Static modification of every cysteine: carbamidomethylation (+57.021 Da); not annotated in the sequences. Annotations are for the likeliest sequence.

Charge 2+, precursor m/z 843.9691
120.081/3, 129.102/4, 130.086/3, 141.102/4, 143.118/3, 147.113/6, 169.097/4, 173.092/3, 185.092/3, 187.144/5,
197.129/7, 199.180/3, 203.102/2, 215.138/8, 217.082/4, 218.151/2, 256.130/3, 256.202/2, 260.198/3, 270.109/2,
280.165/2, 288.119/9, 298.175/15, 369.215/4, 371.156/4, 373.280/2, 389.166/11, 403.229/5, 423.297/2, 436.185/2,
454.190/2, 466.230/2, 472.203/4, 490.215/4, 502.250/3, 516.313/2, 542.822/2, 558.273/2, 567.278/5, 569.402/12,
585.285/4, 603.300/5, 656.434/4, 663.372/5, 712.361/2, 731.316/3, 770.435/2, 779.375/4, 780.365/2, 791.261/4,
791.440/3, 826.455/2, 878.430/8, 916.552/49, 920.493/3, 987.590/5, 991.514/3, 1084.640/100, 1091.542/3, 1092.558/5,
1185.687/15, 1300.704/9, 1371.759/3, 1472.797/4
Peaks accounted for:
  147.113 y1
  260.198 y2
  373.280 y3
  569.402 y5
  656.434 y6
  916.552 y8
  987.590 y9
  1084.640 y10
  542.822 y10^2
  1185.687 y11
  1300.704 y12
  1371.759 y13
  1472.797 y14
  215.138 b2
  502.250 b5
  603.300 b6
  129.102 y1-18
  130.086 y1-17
  197.129 b2-18
  298.175 b3-18
  369.215 b4-18
  585.285 b6-18
  187.144 a2
  141.102 internal-PA-28
  169.097 internal-PA
  173.092 internal-TA
  185.092 internal-SP
  203.102 internal-TT
  217.082 internal-DT
  270.109 internal-TAD-18
  288.119 internal-TAD
  389.166 internal-TTAD
  423.297 internal-PVLL
Suggested sequence: ITTADTPAPYSPVLLK (99%)
Mods: none; Elemental formula: C78H127N17O24; Precursor error: -0.2 ppm; Bond coverage: 12 of 15; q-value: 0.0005; Neutral mass: 1685.924 Da; Residues the ladder does not order: I1-T2, P9-Y10, P12-V13

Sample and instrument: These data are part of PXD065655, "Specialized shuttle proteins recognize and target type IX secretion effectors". The material is from Flavobacterium johnsoniae. Sample details: strain: CJ1827 (streptomycin-resistant derivative of ATCC 17061); material: cell lysate; medium: Casitone Yeast Extract (CYE); extract: anti-GFP co-immunoprecipitation after DSSO cross-linking. Proteolysis was carried out with trypsin. MS instrument: Q Exactive Plus. Where isotope peaks gave a fragment's charge, it was converted to its singly charged m/z.